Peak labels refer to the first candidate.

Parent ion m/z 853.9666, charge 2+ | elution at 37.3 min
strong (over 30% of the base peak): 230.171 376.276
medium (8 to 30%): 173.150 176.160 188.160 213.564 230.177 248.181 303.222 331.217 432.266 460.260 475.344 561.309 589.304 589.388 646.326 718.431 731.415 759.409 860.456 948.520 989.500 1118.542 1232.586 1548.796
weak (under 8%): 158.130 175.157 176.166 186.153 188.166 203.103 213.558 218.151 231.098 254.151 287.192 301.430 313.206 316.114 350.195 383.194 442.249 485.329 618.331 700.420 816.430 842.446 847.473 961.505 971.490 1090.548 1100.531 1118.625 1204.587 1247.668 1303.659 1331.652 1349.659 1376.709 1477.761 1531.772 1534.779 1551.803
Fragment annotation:
376.276  y1 +K(+229.16)
475.344  y2 +V
589.388  y3 +N
718.431  y4 +E
847.473  y5 +E
948.520  y6 +T
1118.625  y8 +GL
1247.668  y9 +E
1376.709  y10 +E
331.217  b1 +(+229.16)-T
460.260  b2 +E
589.304  b3 +E
646.326  b4 +G
759.409  b5 +L
860.456  b6 +T
989.500  b7 +E
1118.542  b8 +E
1232.586  b9 +N
1331.652  b10 +V
700.420  y4-18
442.249  b2-18
842.446  b6-18
971.490  b7-18
1100.531  b8-18
303.222  a1
432.266  a2
561.309  a3
618.331  a4
731.415  a5
961.505  a7
1090.548  a8
1204.587  a9
1303.659  a10
203.103  internal TE-28
231.098  internal TE
316.114  internal EEG
230.171  cleaved tag
Top hit: (+229.16)-TEEGLTEENVK(+229.16)
Reliability: 0.99
Not ruled out: -
Modified residues: a TMT 6/10/11-plex tag on the N-terminus and a TMT 6/10/11-plex tag on K11
Calculated mass: 1705.9140 Da
Error: +2.7 ppm
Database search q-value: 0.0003
Source protein: Short transient receptor potential channel 4 (Trpc4, Q9QUQ5)
Location: 727-737
Organism: Mus musculus
Measured neutral mass: 1705.919 Da
Residues the ladder does not order: none

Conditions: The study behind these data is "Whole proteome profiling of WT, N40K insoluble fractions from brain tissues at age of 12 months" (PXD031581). Sample species: Mus musculus. Conditions of this sample: run type: fraction series; material: hippocampus; time: 12 months of age; extract: RIPA-insoluble fraction (8 M urea, 2% SDS); tmt mix: wild type and N40K transgenic; fraction: 15. Digest: trypsin. Fragment spectra were generated by HCD and measured on Q Exactive HF.